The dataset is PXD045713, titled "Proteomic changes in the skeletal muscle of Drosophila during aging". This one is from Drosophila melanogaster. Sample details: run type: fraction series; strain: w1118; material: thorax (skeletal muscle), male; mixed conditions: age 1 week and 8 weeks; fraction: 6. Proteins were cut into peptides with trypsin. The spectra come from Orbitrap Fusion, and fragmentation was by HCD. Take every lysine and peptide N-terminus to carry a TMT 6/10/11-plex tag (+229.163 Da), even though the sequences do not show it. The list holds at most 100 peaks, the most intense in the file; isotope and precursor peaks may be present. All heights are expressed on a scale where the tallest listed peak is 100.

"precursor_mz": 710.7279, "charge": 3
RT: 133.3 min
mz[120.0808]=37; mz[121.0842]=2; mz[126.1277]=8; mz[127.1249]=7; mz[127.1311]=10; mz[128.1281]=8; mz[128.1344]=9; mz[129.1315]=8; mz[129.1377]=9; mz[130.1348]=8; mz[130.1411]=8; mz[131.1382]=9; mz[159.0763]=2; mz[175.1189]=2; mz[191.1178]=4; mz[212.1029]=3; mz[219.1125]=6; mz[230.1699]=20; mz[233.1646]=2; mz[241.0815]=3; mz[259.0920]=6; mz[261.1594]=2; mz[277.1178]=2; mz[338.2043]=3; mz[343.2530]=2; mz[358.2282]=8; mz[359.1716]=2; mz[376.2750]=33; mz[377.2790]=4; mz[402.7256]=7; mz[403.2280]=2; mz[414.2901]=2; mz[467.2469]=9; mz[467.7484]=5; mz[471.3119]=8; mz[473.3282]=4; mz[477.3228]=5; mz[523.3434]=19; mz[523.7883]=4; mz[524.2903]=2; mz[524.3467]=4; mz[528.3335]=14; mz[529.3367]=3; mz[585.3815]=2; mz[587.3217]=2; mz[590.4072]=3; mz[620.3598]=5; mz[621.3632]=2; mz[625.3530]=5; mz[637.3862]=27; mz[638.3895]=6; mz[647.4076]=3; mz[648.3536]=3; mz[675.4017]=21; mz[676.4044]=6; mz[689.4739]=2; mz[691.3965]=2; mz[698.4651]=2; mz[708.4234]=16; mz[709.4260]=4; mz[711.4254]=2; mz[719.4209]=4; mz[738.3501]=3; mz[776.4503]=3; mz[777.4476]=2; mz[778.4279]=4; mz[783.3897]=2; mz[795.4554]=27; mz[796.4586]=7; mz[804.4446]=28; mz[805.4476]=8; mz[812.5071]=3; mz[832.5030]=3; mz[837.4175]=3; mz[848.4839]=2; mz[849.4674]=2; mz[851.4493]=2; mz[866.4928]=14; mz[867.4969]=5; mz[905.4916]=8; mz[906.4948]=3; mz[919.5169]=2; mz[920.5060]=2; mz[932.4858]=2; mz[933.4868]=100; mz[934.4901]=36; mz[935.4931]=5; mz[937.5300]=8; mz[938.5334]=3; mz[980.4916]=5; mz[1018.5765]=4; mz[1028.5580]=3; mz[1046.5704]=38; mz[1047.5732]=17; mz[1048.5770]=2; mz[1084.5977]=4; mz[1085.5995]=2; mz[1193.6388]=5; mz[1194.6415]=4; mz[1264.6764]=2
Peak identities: 376.2750 = y(1) +K | 523.3434 = y(2) +F | 637.3862 = y(3) +N | 708.4234 = y(4) +A | 795.4554 = y(5) +S | 866.4928 = y(6) +A | 937.5300 = y(7) +A | 1084.5977 = y(8) +F | 358.2282 = b(1) +Q | 471.3119 = b(2) +L | 528.3335 = b(3) +G | 675.4017 = b(4) +F | 804.4446 = b(5) +E | 933.4868 = b(6) +E | 1046.5704 = b(7) +I | 1193.6388 = b(8) +F | 1264.6764 = b(9) +A | 620.3598 = y(3)-17 | 691.3965 = y(4)-17 | 778.4279 = y(5)-17 | 848.4839 = y(6)-18 | 849.4674 = y(6)-17 | 919.5169 = y(7)-18 | 920.5060 = y(7)-17 | 1028.5580 = b(7)-18 | 647.4076 = a(4) | 776.4503 = a(5) | 905.4916 = a(6) | 1018.5765 = a(7) | 159.0763 = internal-AS | 191.1178 = internal-FA-28 | 219.1125 = internal-FA | 233.1646 = internal-IF-28 | 241.0815 = internal-EE-18 | 259.0920 = internal-EE | 261.1594 = internal-IF | 277.1178 = internal-FE | 120.0808 = imm. F | 230.1699 = cleaved tag | 126.1277 = tag reporter | 127.1249 = tag reporter | 127.1311 = tag reporter | 128.1281 = tag reporter | 128.1344 = tag reporter | 129.1315 = tag reporter | 129.1377 = tag reporter | 130.1348 = tag reporter | 130.1411 = tag reporter | 131.1382 = tag reporter | 121.0842 = imm. F+i | 377.2790 = y(1)+i | 524.3467 = y(2)+i | 529.3367 = b(3)+i | 621.3632 = y(3)-17+i | 638.3895 = y(3)+i | 676.4044 = b(4)+i | 709.4260 = y(4)+i | 777.4476 = a(5)+i | 796.4586 = y(5)+i | 805.4476 = b(5)+i | 867.4969 = y(6)+i | 906.4948 = a(6)+i | 934.4901 = b(6)+i | 935.4931 = b(6)+2i | 938.5334 = y(7)+i | 1047.5732 = b(7)+i | 1048.5770 = b(7)+2i | 1085.5995 = y(8)+i | 1194.6415 = b(8)+i
Peptide: QLGFEEIFAASANFK
Assignment confidence: almost certain, 99%
Modified residues: only the fixed ones
Monoisotopic mass: 2129.1563 Da
Precursor mass error: +2.6 ppm
Backbone bonds with an ion: 14 of 14
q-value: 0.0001
Neutral mass: 2129.162 Da
Order not shown by the fragments: none